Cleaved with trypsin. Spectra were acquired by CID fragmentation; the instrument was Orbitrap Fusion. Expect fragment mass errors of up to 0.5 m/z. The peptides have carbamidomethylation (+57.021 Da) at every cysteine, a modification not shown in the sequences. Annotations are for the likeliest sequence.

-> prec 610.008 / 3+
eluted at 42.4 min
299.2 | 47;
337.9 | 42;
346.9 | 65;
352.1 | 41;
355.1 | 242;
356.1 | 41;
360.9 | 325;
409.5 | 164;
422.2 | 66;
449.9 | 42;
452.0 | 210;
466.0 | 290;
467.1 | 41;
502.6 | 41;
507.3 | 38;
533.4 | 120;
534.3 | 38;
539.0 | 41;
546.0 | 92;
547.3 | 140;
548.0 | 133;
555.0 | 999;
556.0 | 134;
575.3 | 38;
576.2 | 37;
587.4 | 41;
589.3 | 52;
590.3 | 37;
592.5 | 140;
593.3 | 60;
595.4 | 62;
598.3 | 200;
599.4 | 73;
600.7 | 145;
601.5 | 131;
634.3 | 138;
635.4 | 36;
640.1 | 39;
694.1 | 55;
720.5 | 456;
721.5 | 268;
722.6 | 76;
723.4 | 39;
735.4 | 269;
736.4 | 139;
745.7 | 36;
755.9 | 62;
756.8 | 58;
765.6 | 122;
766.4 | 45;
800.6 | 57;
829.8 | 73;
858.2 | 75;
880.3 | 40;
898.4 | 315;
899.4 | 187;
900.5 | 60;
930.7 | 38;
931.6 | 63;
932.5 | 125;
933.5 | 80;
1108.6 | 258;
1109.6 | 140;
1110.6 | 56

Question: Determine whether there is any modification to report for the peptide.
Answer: None.

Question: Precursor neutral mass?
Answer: Taking the proton mass 1.00728 off the m/z and then multiplying by 3 gives 1827.002 Da.

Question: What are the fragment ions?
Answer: {"533.4": "y5", "634.3": "y6 +T", "735.4": "y7 +T", "898.4": "y8 +Y", "449.9": "y8^2", "1108.6": "y10 +PL", "555.0": "y10^2", "765.6": "y14^2", "858.2": "y16^2 +GK", "299.2": "b3 +LGK", "592.5": "b6 +PPV", "720.5": "b7 +Q", "360.9": "b7^2", "409.5": "b8^2 +P", "930.7": "b9 +L", "466.0": "b9^2", "547.3": "b10^2 +Y", "598.3": "b11^2 +T", "546.0": "y10-H2O^2", "534.3": "y5 isotope", "593.3": "b6 isotope", "635.4": "y6 isotope", "721.5": "b7 isotope", "736.4": "y7 isotope", "899.4": "y8 isotope", "1109.6": "y10 isotope"}

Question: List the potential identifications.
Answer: LGKPPVQPLYTTADAEK
P(correct): 0.99

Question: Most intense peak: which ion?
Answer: The signal at m/z 555.0 is annotated y10^2: the last 10 residues (PLYTTADAEK), charge 2+.